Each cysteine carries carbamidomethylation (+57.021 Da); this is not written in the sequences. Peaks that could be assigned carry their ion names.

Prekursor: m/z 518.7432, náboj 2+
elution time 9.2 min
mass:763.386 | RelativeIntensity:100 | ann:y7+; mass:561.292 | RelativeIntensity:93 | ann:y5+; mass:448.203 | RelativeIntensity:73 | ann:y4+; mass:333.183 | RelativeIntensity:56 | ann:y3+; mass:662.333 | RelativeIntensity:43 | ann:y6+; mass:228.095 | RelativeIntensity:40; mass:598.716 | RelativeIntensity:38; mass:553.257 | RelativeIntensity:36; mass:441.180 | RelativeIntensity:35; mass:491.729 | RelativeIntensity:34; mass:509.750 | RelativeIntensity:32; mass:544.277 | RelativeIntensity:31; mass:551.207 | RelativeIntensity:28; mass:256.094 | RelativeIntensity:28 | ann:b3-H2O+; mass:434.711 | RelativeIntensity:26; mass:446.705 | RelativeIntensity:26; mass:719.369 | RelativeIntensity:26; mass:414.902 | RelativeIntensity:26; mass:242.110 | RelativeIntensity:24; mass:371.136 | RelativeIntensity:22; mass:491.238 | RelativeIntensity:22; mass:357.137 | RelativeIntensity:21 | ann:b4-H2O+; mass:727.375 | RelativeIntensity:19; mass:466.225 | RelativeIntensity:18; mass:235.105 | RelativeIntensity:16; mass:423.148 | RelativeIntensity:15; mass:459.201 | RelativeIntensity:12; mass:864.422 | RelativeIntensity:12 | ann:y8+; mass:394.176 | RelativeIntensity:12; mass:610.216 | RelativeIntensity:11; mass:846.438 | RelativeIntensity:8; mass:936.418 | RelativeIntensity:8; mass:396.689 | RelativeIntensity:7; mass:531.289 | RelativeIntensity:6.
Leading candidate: DGTTTLN[Deamidated]GEK (0.99)
Modifications: deamidation on N7
Elemental formula: C41H69N11O20
Calculated monoisotopic mass: 1035.4720 Da
Error: -0.2 ppm
Intensity explained: 42%
From protein: Outer membrane protein beta-barrel domain-containing protein (SAMN05444388_101630, A0A1M6QHY4)
Measured neutral mass: 1035.472 Da
Residues whose order the peaks leave open: D1-G2, G8-K10

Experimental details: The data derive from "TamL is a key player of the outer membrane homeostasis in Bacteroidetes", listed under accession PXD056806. Sample organism: Flavobacterium johnsoniae. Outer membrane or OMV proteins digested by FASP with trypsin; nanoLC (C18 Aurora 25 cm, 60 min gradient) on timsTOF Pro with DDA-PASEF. Recorded for this sample: medium: CYE medium. Peptides were generated by digestion with trypsin. Mass spectrometer: timsTOF Pro.